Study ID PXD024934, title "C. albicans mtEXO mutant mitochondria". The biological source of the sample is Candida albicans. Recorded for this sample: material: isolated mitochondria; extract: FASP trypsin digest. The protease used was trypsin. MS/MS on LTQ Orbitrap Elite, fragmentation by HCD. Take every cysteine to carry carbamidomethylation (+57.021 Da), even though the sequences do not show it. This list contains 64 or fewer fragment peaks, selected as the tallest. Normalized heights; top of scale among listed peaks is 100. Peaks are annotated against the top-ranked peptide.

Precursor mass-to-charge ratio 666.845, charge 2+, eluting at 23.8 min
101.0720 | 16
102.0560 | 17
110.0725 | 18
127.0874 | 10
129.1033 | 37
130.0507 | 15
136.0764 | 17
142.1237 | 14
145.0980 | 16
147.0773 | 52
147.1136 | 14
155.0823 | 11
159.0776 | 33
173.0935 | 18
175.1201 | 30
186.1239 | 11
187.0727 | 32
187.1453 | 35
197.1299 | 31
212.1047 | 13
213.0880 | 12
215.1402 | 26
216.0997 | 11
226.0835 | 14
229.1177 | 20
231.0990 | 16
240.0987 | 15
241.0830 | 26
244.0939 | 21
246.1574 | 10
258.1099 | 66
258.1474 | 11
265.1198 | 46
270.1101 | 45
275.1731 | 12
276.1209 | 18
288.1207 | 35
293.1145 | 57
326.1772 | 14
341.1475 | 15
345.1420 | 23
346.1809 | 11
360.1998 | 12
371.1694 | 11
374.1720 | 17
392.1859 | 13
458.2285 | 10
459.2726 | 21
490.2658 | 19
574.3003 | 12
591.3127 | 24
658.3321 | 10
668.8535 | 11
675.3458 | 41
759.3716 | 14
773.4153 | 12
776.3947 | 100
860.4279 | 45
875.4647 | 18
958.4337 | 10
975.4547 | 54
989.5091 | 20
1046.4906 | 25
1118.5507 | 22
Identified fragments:
ion	m/z
y1+ +K	147.1136
y2+ +Q	275.1731
y4+ +SQ	490.2658
y5+ +T	591.3127
y7+ +GQ	776.3947
y8+ +V	875.4647
y9+ +N	989.5091
y10+ +E	1118.5507
b2+ +IT	215.1402
b4+ +EN	458.2285
y1-H2O+	129.1033
y2-NH3+	258.1474
y7-NH3+	759.3716
b2-H2O+	197.1299
b3-H2O+	326.1772
a2+	187.1453
prec-NH3++	658.3321
TEN internal	345.1420
GQTS internal	374.1720
Q immonium	101.0720
E immonium	102.0560
Peptide: ITENVGQTSQQK
Posterior probability: 99%
Calculated monoisotopic mass: 1331.6681 Da
Explained intensity: 33%
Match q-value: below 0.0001
Neutral mass: 1331.675 Da
Stretches of unproven order: I1-T2, G6-Q7, S9-Q10
Apparently also in the isolation window: DATADGQTDVNAR, charge 2, m/z 667.31; its peaks: y1+ 175.1201, b2+ 187.0727, y2+ 246.1574, b3+ 288.1207, y3+ 360.1998, y4+ 459.2726, y5+ 574.3003, y6+ 675.3458, y8+ 860.4279, y9+ 975.4547, y10+ 1046.4906